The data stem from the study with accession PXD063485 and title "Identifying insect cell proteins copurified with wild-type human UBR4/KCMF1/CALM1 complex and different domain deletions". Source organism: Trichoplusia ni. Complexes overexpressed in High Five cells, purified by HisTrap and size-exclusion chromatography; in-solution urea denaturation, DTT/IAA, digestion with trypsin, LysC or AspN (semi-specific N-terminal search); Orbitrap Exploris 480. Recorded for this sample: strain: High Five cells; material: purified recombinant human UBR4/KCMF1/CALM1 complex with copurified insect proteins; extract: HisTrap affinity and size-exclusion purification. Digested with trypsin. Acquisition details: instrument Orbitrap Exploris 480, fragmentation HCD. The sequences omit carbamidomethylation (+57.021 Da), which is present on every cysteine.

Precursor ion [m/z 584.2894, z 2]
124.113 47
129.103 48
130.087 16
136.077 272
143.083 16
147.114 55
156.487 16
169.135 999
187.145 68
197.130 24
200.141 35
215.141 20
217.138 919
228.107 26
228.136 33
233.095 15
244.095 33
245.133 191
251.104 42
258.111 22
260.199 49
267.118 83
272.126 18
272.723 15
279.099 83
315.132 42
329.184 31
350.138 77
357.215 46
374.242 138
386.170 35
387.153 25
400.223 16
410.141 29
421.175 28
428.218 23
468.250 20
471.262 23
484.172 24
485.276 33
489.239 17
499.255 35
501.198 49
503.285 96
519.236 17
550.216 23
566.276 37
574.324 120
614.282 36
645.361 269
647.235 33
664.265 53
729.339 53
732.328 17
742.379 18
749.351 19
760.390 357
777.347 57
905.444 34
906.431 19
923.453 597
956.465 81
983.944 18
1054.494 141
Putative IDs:
- LMYDAAENIK, 99%
Modified residues: none
Elemental formula: C51H82N12O17S
Calculated mass: 1166.5642 Da
Bonds covered: 9 of 9
Source protein: Small ribosomal subunit protein uS9m (LOC113495099, A0A7E5VMG1)
Residues: 165-174
Protein's organism: Trichoplusia ni
Observed mass: 1166.564 Da
Residues whose order the peaks leave open: none
Peak labels:
124.113 47 unknown
129.103 48 y1-H2O
130.087 16 y1-NH3
136.077 272 Imm-Y
143.083 16 internal AA
147.114 55 y1
156.487 16 unknown
169.135 999 unknown
187.145 68 unknown
197.130 24 unknown
200.141 35 internal NI-CO
215.141 20 unknown
217.138 919 a2
228.107 26 unknown
228.136 33 internal NI
233.095 15 unknown
244.095 33 internal EN
245.133 191 b2
251.104 42 internal YD-CO
258.111 22 internal DAA
260.199 49 y2
267.118 83 unknown
272.126 18 internal AAE
272.723 15 unknown
279.099 83 internal YD
315.132 42 internal AEN
329.184 31 unknown
350.138 77 internal YDA
357.215 46 y3-NH3
374.242 138 y3
386.170 35 internal AAEN
387.153 25 internal DAAE
400.223 16 unknown
410.141 29 internal MYD
421.175 28 internal YDAA
428.218 23 internal AENI
468.250 20 unknown
471.262 23 unknown
484.172 24 unknown
485.276 33 y4-H2O
489.239 17 unknown
499.255 35 unknown
501.198 49 unknown
503.285 96 y4
519.236 17 y9-NH3 2+
550.216 23 unknown
566.276 37 unknown
574.324 120 y5
614.282 36 unknown
645.361 269 y6
647.235 33 unknown
664.265 53 unknown
729.339 53 unknown
732.328 17 unknown
742.379 18 y7-H2O
749.351 19 unknown
760.390 357 y7
777.347 57 unknown
905.444 34 y8-H2O
906.431 19 y8-NH3
923.453 597 y8
956.465 81 unknown
983.944 18 unknown
1054.494 141 y9